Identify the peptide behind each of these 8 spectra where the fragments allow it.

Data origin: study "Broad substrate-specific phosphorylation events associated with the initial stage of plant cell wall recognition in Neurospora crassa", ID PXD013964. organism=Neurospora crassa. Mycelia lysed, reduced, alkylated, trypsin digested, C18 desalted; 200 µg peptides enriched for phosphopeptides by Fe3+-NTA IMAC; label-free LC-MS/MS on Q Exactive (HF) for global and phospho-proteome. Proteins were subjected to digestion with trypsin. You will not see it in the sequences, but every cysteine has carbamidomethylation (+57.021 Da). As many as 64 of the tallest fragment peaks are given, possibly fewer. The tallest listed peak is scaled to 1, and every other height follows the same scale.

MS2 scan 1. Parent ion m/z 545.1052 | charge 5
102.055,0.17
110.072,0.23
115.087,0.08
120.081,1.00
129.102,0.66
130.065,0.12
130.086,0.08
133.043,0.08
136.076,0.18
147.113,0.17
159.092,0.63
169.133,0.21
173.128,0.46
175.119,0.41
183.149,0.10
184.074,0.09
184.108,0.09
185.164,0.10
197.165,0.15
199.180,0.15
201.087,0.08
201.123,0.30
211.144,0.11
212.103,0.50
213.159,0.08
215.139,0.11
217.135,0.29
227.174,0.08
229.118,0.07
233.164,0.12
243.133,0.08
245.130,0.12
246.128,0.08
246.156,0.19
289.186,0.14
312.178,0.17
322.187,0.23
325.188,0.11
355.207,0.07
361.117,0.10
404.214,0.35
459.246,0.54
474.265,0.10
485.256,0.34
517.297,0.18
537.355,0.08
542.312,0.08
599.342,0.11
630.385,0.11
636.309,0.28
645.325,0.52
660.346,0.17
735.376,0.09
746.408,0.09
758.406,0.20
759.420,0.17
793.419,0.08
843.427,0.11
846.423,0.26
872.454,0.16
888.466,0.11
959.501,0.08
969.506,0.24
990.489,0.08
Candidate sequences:
#1 KILEDFIAHDKDILVPNIWFHR selected as M+2 (90%)
Molecular formula: C129H195N33O32
Bond coverage: 9 of 21
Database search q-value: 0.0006
Order not shown by the fragments: K1-D5, I7-V15
Annotation:
102.055,0.17 = immonium E
110.072,0.23 = immonium H
115.087,0.08 = none
120.081,1.00 = immonium F
129.102,0.66 = none
130.065,0.12 = none
130.086,0.08 = none
133.043,0.08 = none
136.076,0.18 = none
147.113,0.17 = none
159.092,0.63 = immonium W
169.133,0.21 = b3-H2O++
173.128,0.46 = none
175.119,0.41 = y1
183.149,0.10 = none
184.074,0.09 = none
184.108,0.09 = none
185.164,0.10 = none
197.165,0.15 = none
199.180,0.15 = none
201.087,0.08 = none
201.123,0.30 = none
211.144,0.11 = none
212.103,0.50 = none
213.159,0.08 = none
215.139,0.11 = none
217.135,0.29 = none
227.174,0.08 = none
229.118,0.07 = none
233.164,0.12 = none
243.133,0.08 = none
245.130,0.12 = none
246.128,0.08 = none
246.156,0.19 = none
289.186,0.14 = none
312.178,0.17 = y2
322.187,0.23 = int. IAH
325.188,0.11 = int. PNI
355.207,0.07 = none
361.117,0.10 = none
404.214,0.35 = none
459.246,0.54 = y3
474.265,0.10 = none
485.256,0.34 = y7++
517.297,0.18 = none
537.355,0.08 = none
542.312,0.08 = none
599.342,0.11 = b5
630.385,0.11 = none
636.309,0.28 = none
645.325,0.52 = y4
660.346,0.17 = none
735.376,0.09 = none
746.408,0.09 = b6
758.406,0.20 = y5
759.420,0.17 = none
793.419,0.08 = none
843.427,0.11 = none
846.423,0.26 = none
872.454,0.16 = y6
888.466,0.11 = none
959.501,0.08 = none
969.506,0.24 = y7
990.489,0.08 = none

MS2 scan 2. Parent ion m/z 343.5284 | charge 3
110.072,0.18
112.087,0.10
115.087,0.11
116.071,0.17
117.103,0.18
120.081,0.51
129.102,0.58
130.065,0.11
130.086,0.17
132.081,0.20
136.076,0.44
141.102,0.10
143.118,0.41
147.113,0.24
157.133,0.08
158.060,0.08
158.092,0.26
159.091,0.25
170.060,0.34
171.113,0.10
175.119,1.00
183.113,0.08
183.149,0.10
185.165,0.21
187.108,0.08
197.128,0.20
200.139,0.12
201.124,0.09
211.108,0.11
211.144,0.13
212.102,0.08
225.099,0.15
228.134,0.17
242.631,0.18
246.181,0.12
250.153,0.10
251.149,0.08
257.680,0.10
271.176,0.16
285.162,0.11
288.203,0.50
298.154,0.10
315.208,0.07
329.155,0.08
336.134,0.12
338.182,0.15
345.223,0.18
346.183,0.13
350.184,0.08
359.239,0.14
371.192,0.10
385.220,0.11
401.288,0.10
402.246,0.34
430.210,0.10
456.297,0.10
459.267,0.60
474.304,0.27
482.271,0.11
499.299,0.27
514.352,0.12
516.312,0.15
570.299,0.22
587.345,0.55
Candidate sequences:
#1 SHLAYPALR selected as M+1 (99%)
Molecular formula: C47H74N14O12
Bond coverage: 6 of 8
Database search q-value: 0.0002
Order not shown by the fragments: S1-H2, A4-Y5
Annotation:
110.072,0.18 = immonium H
112.087,0.10 = immonium R-NH3
115.087,0.11 = none
116.071,0.17 = none
117.103,0.18 = none
120.081,0.51 = none
129.102,0.58 = none
130.065,0.11 = none
130.086,0.17 = none
132.081,0.20 = none
136.076,0.44 = immonium Y
141.102,0.10 = none
143.118,0.41 = none
147.113,0.24 = none
157.133,0.08 = none
158.060,0.08 = none
158.092,0.26 = y1-NH3
159.091,0.25 = none
170.060,0.34 = none
171.113,0.10 = none
175.119,1.00 = y1
183.113,0.08 = none
183.149,0.10 = none
185.165,0.21 = none
187.108,0.08 = none
197.128,0.20 = none
200.139,0.12 = none
201.124,0.09 = none
211.108,0.11 = none
211.144,0.13 = none
212.102,0.08 = none
225.099,0.15 = b2
228.134,0.17 = none
242.631,0.18 = none
246.181,0.12 = none
250.153,0.10 = none
251.149,0.08 = none
257.680,0.10 = none
271.176,0.16 = y2-NH3
285.162,0.11 = none
288.203,0.50 = y2
298.154,0.10 = none
315.208,0.07 = none
329.155,0.08 = none
336.134,0.12 = none
338.182,0.15 = b3
345.223,0.18 = none
346.183,0.13 = none
350.184,0.08 = none
359.239,0.14 = y3
371.192,0.10 = none
385.220,0.11 = none
401.288,0.10 = none
402.246,0.34 = y7++
430.210,0.10 = none
456.297,0.10 = y4
459.267,0.60 = none
474.304,0.27 = none
482.271,0.11 = none
499.299,0.27 = none
514.352,0.12 = none
516.312,0.15 = none
570.299,0.22 = none
587.345,0.55 = none

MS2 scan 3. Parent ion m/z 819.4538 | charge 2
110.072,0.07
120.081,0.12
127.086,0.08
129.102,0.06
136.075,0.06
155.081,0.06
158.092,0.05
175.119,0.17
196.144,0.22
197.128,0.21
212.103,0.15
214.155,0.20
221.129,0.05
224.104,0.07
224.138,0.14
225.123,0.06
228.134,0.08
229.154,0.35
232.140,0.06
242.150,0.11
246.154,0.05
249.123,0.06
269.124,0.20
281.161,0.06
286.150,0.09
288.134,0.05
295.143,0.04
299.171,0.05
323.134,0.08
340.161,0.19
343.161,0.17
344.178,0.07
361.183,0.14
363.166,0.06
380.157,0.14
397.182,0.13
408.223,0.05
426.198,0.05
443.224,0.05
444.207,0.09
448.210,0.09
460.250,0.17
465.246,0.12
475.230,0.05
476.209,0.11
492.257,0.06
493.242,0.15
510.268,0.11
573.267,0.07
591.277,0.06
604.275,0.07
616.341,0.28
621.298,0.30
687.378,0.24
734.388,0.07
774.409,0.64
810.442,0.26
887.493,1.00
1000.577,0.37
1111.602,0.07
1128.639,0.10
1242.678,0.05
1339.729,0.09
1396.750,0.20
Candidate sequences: no peptide assigned

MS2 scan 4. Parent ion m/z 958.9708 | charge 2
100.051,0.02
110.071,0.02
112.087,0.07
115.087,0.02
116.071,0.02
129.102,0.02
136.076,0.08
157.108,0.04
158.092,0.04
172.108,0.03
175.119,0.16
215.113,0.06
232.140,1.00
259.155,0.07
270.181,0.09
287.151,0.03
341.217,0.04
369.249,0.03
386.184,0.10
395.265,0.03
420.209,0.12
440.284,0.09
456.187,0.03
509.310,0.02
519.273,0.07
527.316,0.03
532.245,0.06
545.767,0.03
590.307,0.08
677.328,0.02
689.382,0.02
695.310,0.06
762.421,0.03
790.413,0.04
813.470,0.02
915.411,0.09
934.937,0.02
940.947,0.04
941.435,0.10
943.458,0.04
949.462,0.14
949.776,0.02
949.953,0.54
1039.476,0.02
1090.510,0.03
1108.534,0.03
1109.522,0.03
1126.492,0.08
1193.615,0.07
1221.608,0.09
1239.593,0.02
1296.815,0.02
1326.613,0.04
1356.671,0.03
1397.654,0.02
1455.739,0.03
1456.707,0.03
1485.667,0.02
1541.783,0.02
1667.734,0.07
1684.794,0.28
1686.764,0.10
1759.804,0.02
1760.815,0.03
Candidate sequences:
#1 RFQSASISGSSIYANDGR selected as M+1 (99%)
Molecular formula: C80H126N26O29
Bond coverage: 12 of 17
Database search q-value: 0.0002
Order not shown by the fragments: F2-S4, G9-S11, N15-D16
Annotation:
100.051,0.02 = none
110.071,0.02 = none
112.087,0.07 = immonium R-NH3
115.087,0.02 = none
116.071,0.02 = none
129.102,0.02 = none
136.076,0.08 = immonium Y
157.108,0.04 = y1-H2O
158.092,0.04 = y1-NH3
172.108,0.03 = none
175.119,0.16 = y1
215.113,0.06 = y2-NH3
232.140,1.00 = y2
259.155,0.07 = none
270.181,0.09 = none
287.151,0.03 = b2-NH3
341.217,0.04 = none
369.249,0.03 = none
386.184,0.10 = none
395.265,0.03 = none
420.209,0.12 = none
440.284,0.09 = none
456.187,0.03 = none
509.310,0.02 = none
519.273,0.07 = b4
527.316,0.03 = none
532.245,0.06 = y5
545.767,0.03 = b11-H2O++
590.307,0.08 = b5
677.328,0.02 = b6
689.382,0.02 = none
695.310,0.06 = y6
762.421,0.03 = a7
790.413,0.04 = b7
813.470,0.02 = none
915.411,0.09 = none
934.937,0.02 = none
940.947,0.04 = none
941.435,0.10 = none
943.458,0.04 = none
949.462,0.14 = precursor-H2O++
949.776,0.02 = none
949.953,0.54 = precursor-NH3++
1039.476,0.02 = y10
1090.510,0.03 = b11-H2O
1108.534,0.03 = b11
1109.522,0.03 = none
1126.492,0.08 = y11
1193.615,0.07 = a12
1221.608,0.09 = b12
1239.593,0.02 = y12
1296.815,0.02 = none
1326.613,0.04 = y13
1356.671,0.03 = none
1397.654,0.02 = y14
1455.739,0.03 = b14
1456.707,0.03 = none
1485.667,0.02 = none
1541.783,0.02 = none
1667.734,0.07 = b16-NH3
1684.794,0.28 = b16
1686.764,0.10 = none
1759.804,0.02 = y17
1760.815,0.03 = y17 isotope

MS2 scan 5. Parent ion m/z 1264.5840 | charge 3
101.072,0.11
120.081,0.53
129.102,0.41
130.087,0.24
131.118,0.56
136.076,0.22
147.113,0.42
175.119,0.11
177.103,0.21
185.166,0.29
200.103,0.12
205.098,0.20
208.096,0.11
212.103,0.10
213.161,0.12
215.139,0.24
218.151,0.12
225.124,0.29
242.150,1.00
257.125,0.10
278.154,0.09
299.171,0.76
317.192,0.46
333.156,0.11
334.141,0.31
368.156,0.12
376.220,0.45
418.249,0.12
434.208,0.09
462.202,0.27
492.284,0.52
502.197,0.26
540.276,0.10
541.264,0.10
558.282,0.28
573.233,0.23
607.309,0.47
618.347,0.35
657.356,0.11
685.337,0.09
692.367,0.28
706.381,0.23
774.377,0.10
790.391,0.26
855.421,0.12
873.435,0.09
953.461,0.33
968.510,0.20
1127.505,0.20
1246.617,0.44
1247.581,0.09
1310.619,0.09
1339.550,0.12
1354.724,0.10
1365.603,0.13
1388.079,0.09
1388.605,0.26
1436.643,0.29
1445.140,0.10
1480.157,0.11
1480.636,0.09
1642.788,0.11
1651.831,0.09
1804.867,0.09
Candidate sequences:
#1 LQGFEGAQAISSN(+0.98)AYFGRPEDDAPAEDYGDLESAAK selected as M+1 (65%)
#2 LQGFEGAQAISSNAYFGRPEDDAPAEDYGDLESAAK selected as M+2 (25%)
Deamidation and a 13C precursor both add about 1 Da.
Annotation under the best match:
101.072,0.11 = immonium Q
120.081,0.53 = immonium F
129.102,0.41 = y1-H2O
130.087,0.24 = y1-NH3
131.118,0.56 = none
136.076,0.22 = immonium Y
147.113,0.42 = y1
175.119,0.11 = none
177.103,0.21 = int. GF-CO
185.166,0.29 = none
200.103,0.12 = int. AQ
205.098,0.20 = int. GF
208.096,0.11 = none
212.103,0.10 = none
213.161,0.12 = none
215.139,0.24 = none
218.151,0.12 = y2
225.124,0.29 = b2-NH3
242.150,1.00 = b2
257.125,0.10 = int. GAQ
278.154,0.09 = none
299.171,0.76 = b3
317.192,0.46 = none
333.156,0.11 = int. QGF
334.141,0.31 = int. GFE
368.156,0.12 = none
376.220,0.45 = y4
418.249,0.12 = none
434.208,0.09 = none
462.202,0.27 = int. QGFE
492.284,0.52 = none
502.197,0.26 = none
540.276,0.10 = none
541.264,0.10 = none
558.282,0.28 = none
573.233,0.23 = none
607.309,0.47 = none
618.347,0.35 = y6
657.356,0.11 = none
685.337,0.09 = b7-H2O
692.367,0.28 = none
706.381,0.23 = none
774.377,0.10 = none
790.391,0.26 = y8
855.421,0.12 = none
873.435,0.09 = none
953.461,0.33 = y9
968.510,0.20 = none
1127.505,0.20 = none
1246.617,0.44 = none
1247.581,0.09 = none
1310.619,0.09 = none
1339.550,0.12 = none
1354.724,0.10 = none
1365.603,0.13 = y13
1388.079,0.09 = none
1388.605,0.26 = y26++
1436.643,0.29 = y14
1445.140,0.10 = y27++
1480.157,0.11 = none
1480.636,0.09 = y28++
1642.788,0.11 = none
1651.831,0.09 = none
1804.867,0.09 = none

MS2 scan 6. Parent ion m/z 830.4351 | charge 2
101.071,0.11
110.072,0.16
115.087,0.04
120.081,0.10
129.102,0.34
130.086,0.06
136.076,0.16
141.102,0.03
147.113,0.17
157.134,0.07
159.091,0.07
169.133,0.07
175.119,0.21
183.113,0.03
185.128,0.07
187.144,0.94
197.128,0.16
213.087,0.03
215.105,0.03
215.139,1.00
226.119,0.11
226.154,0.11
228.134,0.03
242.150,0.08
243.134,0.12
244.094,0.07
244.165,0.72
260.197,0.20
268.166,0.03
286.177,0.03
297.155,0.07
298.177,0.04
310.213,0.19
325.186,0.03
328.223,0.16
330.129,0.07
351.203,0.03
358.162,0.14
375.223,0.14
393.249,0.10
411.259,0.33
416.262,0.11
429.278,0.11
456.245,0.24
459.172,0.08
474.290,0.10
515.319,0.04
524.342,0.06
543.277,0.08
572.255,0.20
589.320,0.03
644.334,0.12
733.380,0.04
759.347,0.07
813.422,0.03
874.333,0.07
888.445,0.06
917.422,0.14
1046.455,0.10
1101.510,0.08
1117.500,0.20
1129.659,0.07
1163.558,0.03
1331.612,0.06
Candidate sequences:
#1 TILTIAESADTSPDPK selected as M+1 (99%)
Molecular formula: C71H119N17O28
Bond coverage: 10 of 15
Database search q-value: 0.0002
Order not shown by the fragments: T1-I2, T4-I5, S8-A9, D10-T11, P13-D14
Annotation:
101.071,0.11 = none
110.072,0.16 = none
115.087,0.04 = none
120.081,0.10 = none
129.102,0.34 = y1-H2O
130.086,0.06 = y1-NH3
136.076,0.16 = none
141.102,0.03 = none
147.113,0.17 = y1
157.134,0.07 = int. IA-CO
159.091,0.07 = none
169.133,0.07 = none
175.119,0.21 = none
183.113,0.03 = none
185.128,0.07 = int. IA
187.144,0.94 = a2
197.128,0.16 = b2-H2O
213.087,0.03 = int. PD
215.105,0.03 = none
215.139,1.00 = b2
226.119,0.11 = none
226.154,0.11 = y2-H2O
228.134,0.03 = none
242.150,0.08 = none
243.134,0.12 = none
244.094,0.07 = none
244.165,0.72 = y2
260.197,0.20 = none
268.166,0.03 = int. TIA-H2O
286.177,0.03 = int. TIA
297.155,0.07 = none
298.177,0.04 = none
310.213,0.19 = b3-H2O
325.186,0.03 = none
328.223,0.16 = b3
330.129,0.07 = none
351.203,0.03 = none
358.162,0.14 = none
375.223,0.14 = none
393.249,0.10 = none
411.259,0.33 = b4-H2O
416.262,0.11 = none
429.278,0.11 = none
456.245,0.24 = y4
459.172,0.08 = none
474.290,0.10 = none
515.319,0.04 = none
524.342,0.06 = b5-H2O
543.277,0.08 = y5
572.255,0.20 = none
589.320,0.03 = none
644.334,0.12 = none
733.380,0.04 = none
759.347,0.07 = y7
813.422,0.03 = none
874.333,0.07 = none
888.445,0.06 = none
917.422,0.14 = y9
1046.455,0.10 = y10
1101.510,0.08 = none
1117.500,0.20 = y11
1129.659,0.07 = none
1163.558,0.03 = none
1331.612,0.06 = none

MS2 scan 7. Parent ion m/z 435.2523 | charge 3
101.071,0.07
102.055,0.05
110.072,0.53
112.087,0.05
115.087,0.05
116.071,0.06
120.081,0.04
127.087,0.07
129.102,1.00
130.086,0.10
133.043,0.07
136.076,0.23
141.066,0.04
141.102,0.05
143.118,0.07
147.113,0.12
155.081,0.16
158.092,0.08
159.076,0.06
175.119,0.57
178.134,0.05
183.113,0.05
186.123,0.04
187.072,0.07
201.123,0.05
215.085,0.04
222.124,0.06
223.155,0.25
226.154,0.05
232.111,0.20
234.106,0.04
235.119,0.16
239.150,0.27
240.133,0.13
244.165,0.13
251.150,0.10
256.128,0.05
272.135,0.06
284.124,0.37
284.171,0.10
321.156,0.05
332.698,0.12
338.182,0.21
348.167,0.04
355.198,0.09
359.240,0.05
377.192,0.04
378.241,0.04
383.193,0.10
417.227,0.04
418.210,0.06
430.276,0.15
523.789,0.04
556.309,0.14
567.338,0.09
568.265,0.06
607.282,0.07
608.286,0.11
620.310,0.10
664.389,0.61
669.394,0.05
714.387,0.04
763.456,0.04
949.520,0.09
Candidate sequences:
#1 QKPGEVPHAALR selected as M+1 (99%)
Molecular formula: C57H95N19O16
Bond coverage: 8 of 11
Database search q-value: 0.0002
Order not shown by the fragments: Q1-K2, G4-E5, A10-L11
Annotation:
101.071,0.07 = a1
102.055,0.05 = immonium E
110.072,0.53 = immonium H
112.087,0.05 = immonium R-NH3
115.087,0.05 = none
116.071,0.06 = none
120.081,0.04 = b2-H2O++
127.087,0.07 = none
129.102,1.00 = none
130.086,0.10 = none
133.043,0.07 = none
136.076,0.23 = none
141.066,0.04 = none
141.102,0.05 = none
143.118,0.07 = none
147.113,0.12 = none
155.081,0.16 = none
158.092,0.08 = y1-NH3
159.076,0.06 = none
175.119,0.57 = y1
178.134,0.05 = none
183.113,0.05 = none
186.123,0.04 = none
187.072,0.07 = none
201.123,0.05 = none
215.085,0.04 = none
222.124,0.06 = none
223.155,0.25 = none
226.154,0.05 = none
232.111,0.20 = none
234.106,0.04 = none
235.119,0.16 = none
239.150,0.27 = b2-H2O
240.133,0.13 = b2-NH3
244.165,0.13 = none
251.150,0.10 = none
256.128,0.05 = none
272.135,0.06 = none
284.124,0.37 = int. PGE
284.171,0.10 = y5++
321.156,0.05 = none
332.698,0.12 = y6++
338.182,0.21 = none
348.167,0.04 = none
355.198,0.09 = none
359.240,0.05 = y3
377.192,0.04 = int. PHAA
378.241,0.04 = none
383.193,0.10 = int. PGEV
417.227,0.04 = none
418.210,0.06 = none
430.276,0.15 = y4
523.789,0.04 = y10++
556.309,0.14 = none
567.338,0.09 = y5
568.265,0.06 = none
607.282,0.07 = none
608.286,0.11 = none
620.310,0.10 = none
664.389,0.61 = y6
669.394,0.05 = none
714.387,0.04 = none
763.456,0.04 = y7
949.520,0.09 = y9

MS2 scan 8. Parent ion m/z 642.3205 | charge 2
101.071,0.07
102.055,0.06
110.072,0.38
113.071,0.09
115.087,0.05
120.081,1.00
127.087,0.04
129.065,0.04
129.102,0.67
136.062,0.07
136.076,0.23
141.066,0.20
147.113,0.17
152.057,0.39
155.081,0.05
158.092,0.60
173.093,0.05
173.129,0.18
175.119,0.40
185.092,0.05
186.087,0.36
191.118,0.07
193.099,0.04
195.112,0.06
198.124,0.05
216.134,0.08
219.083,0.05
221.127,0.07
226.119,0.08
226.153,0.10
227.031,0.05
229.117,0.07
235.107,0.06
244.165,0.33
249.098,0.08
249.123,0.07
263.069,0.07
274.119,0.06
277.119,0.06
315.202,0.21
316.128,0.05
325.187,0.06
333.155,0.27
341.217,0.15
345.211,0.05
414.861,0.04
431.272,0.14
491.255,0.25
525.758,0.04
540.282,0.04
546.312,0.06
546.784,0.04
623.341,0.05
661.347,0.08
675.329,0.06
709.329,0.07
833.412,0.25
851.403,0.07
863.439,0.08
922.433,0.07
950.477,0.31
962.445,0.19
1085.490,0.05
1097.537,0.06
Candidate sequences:
#1 NAFSTTDSSKPK selected as M+1 (99%)
Molecular formula: C54H87N15O21
Bond coverage: 6 of 11
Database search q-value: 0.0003
Order not shown by the fragments: N1-A2, D7-K10
Annotation:
101.071,0.07 = none
102.055,0.06 = none
110.072,0.38 = none
113.071,0.09 = none
115.087,0.05 = none
120.081,1.00 = immonium F
127.087,0.04 = none
129.065,0.04 = none
129.102,0.67 = y1-H2O
136.062,0.07 = none
136.076,0.23 = none
141.066,0.20 = none
147.113,0.17 = y1
152.057,0.39 = none
155.081,0.05 = none
158.092,0.60 = a2
173.093,0.05 = none
173.129,0.18 = none
175.119,0.40 = none
185.092,0.05 = none
186.087,0.36 = b2
191.118,0.07 = none
193.099,0.04 = none
195.112,0.06 = none
198.124,0.05 = none
216.134,0.08 = none
219.083,0.05 = none
221.127,0.07 = none
226.119,0.08 = none
226.153,0.10 = y2-H2O
227.031,0.05 = none
229.117,0.07 = none
235.107,0.06 = none
244.165,0.33 = y2
249.098,0.08 = none
249.123,0.07 = none
263.069,0.07 = none
274.119,0.06 = none
277.119,0.06 = none
315.202,0.21 = none
316.128,0.05 = b3-NH3
325.187,0.06 = none
333.155,0.27 = b3
341.217,0.15 = none
345.211,0.05 = none
414.861,0.04 = none
431.272,0.14 = none
491.255,0.25 = none
525.758,0.04 = none
540.282,0.04 = none
546.312,0.06 = none
546.784,0.04 = none
623.341,0.05 = none
661.347,0.08 = y6
675.329,0.06 = none
709.329,0.07 = none
833.412,0.25 = none
851.403,0.07 = none
863.439,0.08 = y8
922.433,0.07 = none
950.477,0.31 = y9
962.445,0.19 = none
1085.490,0.05 = none
1097.537,0.06 = y10